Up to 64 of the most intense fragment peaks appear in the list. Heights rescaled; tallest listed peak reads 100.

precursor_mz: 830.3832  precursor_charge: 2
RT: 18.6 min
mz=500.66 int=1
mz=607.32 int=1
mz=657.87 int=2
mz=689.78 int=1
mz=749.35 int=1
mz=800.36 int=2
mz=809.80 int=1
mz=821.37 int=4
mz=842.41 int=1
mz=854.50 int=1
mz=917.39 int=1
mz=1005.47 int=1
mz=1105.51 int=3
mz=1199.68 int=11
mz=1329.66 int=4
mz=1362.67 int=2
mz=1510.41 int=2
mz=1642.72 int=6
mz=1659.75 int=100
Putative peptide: C[+57.0215]HSAVTYDISSYTR
How sure: 60%
Competing matches: none in contention
Labelled peaks:
821.37: precursor-H2O 2+
1105.51: y9
1362.67: y12
1659.75: precursor

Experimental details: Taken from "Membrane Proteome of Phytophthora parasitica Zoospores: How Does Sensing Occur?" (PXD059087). The sample was sourced from Phytophthora nicotianae. Sample details: material: zoospore flagella membrane fraction; time: zoospore stage; medium: V8 liquid medium, then 2% water agar for 7 days, zoospores released in water; extract: membrane-enriched (Mem-PER), SDS-PAGE gel band in-gel tryptic digest. The proteins were cleaved with trypsin. Mass spectrometer: timsTOF Pro.